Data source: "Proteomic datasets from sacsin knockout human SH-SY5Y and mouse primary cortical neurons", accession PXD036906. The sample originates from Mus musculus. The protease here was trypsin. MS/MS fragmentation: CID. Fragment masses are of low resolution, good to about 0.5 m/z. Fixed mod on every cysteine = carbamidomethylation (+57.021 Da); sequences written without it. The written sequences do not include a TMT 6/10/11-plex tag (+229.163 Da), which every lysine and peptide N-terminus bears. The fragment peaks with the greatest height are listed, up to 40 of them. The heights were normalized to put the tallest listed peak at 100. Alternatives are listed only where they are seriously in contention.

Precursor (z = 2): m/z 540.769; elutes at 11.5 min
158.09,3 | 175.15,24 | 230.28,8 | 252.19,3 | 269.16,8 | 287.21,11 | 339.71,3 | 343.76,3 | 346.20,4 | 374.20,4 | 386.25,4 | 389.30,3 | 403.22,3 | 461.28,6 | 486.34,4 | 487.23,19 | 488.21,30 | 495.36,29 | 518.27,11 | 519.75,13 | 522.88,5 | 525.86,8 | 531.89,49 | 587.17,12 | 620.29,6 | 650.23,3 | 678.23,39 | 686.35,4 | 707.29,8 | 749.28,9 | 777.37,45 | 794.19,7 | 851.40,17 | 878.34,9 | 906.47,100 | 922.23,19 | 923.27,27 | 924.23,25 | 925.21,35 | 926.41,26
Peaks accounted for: 175.15 (y1 +R), 403.22 (y3 +VE), 620.29 (y5 +GC), 707.29 (y6 +S), 794.19 (y7 +S), 287.21 (b1 +G), 374.20 (b2 +S), 461.28 (b3 +S), 518.27 (b4 +G), 678.23 (b5 +C), 777.37 (b6 +V), 906.47 (b7 +E), 158.09 (y1-17), 386.25 (y3-17), 346.20 (a2), 650.23 (a5), 531.89 (p-18^2+)
Rank 1: GSSGCVER (firm)
Cleavages seen: 7 of 7 | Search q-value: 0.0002 | Protein match: Glutamine--tRNA ligase (Qars1, Q8BML9) | Protein positions: 653-660 | Taxon: Mus musculus | Measured neutral mass: 1079.523 Da | Stretches of unproven order: none